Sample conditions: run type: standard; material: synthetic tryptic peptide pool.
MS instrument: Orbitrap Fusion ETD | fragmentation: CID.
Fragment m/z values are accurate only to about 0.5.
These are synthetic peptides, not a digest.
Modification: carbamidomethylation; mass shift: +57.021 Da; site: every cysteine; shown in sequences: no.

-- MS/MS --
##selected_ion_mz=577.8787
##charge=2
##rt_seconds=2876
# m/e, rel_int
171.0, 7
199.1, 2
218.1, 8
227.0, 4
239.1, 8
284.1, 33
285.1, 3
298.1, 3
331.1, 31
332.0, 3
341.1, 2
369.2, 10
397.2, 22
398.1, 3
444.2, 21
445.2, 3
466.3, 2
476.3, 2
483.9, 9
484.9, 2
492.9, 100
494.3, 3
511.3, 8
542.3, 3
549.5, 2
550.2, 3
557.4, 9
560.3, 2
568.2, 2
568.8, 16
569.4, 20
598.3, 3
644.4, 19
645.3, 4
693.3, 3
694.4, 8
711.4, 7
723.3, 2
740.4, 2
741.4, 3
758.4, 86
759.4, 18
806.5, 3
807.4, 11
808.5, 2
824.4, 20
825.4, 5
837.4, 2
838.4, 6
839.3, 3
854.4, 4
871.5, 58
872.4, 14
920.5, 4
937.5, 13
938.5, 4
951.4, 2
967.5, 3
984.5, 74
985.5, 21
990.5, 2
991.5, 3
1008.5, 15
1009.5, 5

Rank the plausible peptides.
AVLLNSLILAK, 99%

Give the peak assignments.
y9++	492.9
y7	758.4
y9	984.5
y8	871.5
b3	284.1
y3	331.1
b4	397.2
y9 isotope	985.5
y4	444.2
b8	824.4
y6	644.4
y7 isotope	759.4
p-H2O++	568.8
b10	1008.5
y8 isotope	872.4
b9	937.5
b8-NH3	807.4
a4	369.2
y9-H2O++	483.9
y5	557.4
b7-NH3	694.4
b5	511.3
y2	218.1
b7	711.4
b2	171.0
b10 isotope	1009.5
b8 isotope	825.4
b9 isotope	938.5
y8-NH3	854.4
y6 isotope	645.3
b9-NH3	920.5
y4 isotope	445.2
y7-NH3	741.4
b5-NH3	494.3
b8-H2O	806.5
b6	598.3
y10++	542.3
b4 isotope	398.1
b10-NH3	991.5
b7-H2O	693.3
y9-NH3	967.5
y7-H2O	740.4
b8-NH3 isotope	808.5
b10-H2O	990.5

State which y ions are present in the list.
y2, y3, y4, y5, y6, y7, y8, y9 and y10.

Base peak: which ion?
m/z 492.9 is assigned as y9++, that is, the last 9 residues (LLNSLILAK), charge 2+.